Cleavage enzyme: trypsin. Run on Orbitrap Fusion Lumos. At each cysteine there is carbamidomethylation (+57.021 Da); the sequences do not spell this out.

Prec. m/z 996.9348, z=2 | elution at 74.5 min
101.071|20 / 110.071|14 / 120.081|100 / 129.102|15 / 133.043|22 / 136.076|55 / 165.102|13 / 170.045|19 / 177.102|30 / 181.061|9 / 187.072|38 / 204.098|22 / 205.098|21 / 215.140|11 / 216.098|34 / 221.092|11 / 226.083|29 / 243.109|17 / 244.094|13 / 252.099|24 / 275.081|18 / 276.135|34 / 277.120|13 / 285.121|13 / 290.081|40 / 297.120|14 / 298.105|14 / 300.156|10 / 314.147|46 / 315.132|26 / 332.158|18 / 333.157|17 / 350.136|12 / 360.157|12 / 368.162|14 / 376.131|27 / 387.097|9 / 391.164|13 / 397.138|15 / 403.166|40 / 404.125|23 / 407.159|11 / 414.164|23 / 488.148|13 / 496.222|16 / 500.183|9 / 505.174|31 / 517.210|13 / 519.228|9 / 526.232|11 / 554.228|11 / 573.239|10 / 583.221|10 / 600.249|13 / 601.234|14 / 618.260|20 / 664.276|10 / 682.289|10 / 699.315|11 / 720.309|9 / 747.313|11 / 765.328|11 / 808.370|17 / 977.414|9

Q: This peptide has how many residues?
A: Residues: 17.

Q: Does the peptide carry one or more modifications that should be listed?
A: No.

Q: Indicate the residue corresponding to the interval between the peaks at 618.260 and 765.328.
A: Delta = 147.068; match: phenylalanine (F) (residue mass 147.068).

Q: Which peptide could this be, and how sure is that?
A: TNCELFETLGEYGFQNA (confidence 99%)

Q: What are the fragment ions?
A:
120.081	immonium F
136.076	immonium Y
314.147	y3-H2O
403.166	CEL internal
187.072	y2-NH3
216.098	b2
505.174	b4
376.131	b3
315.132	y3-NH3
404.125	NCE internal
204.098	y2
133.043	immonium C(cam)
618.260	b5
101.071	immonium Q
332.158	y3
333.157	GFQ internal
496.222	YGFQ internal
601.234	b5-NH3
368.162	YGF internal
517.210	NCEL internal
488.148	b4-NH3
600.249	b5-H2O
350.136	GEY internal
407.159	GEYG internal
699.315	y6
747.313	b6-H2O
765.328	b6
682.289	y6-NH3
300.156	LGE internal
519.228	y5-NH3
977.414	b8-H2O

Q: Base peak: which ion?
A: The peak at m/z 120.081 is assigned to immonium F, which represents the immonium ion of phenylalanine.